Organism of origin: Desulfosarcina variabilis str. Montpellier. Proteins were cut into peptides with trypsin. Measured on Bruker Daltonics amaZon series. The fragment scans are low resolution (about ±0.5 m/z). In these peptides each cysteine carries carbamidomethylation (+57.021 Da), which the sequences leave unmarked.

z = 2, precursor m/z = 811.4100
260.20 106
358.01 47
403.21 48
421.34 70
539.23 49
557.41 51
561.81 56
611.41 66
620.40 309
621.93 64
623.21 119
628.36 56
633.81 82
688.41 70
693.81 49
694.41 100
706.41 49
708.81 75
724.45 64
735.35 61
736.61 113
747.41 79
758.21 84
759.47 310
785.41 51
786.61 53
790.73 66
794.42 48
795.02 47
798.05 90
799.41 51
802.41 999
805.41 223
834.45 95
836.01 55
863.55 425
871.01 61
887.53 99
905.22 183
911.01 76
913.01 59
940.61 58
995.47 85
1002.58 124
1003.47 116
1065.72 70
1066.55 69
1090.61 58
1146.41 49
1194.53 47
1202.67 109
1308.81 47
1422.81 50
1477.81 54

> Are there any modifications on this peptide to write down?
None to report.

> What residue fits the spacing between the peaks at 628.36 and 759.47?
Measured gap 131.11 versus residue mass 131.04: a match to methionine (M).

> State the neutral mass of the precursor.
Neutral mass: 1620.805 Da; formula: (m/z − 1.00728) × 2.

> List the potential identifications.
* AKDLEAMGADSICIK 99%

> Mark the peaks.
- y2 +IK, 260.20
- y5 +SIC, 620.40
- y6 +D, 735.35
- y8 +GA, 863.55
- y10 +AM, 1065.72
- y11 +E, 1194.53
- y13 +DL, 1422.81
- b5, 557.41
- b6 +A, 628.36
- b7 +M, 759.47
- b9 +GA, 887.53
- b10 +D, 1002.58
- b12 +SI, 1202.67
- y3-NH3, 403.21
- b5-H2O, 539.23
- b6-NH3, 611.41
- b8-NH3, 799.41
- precursor-H2O^2, 802.41

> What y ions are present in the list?
y2, y5, y6, y8, y10, y11 and y13.

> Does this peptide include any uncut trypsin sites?
Yes, 1: after K2.

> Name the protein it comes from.
Pyruvate carboxylase (DSCW_37250, A0A5K7Z5M5, Desulfosarcina widdelii), residues 187 to 201.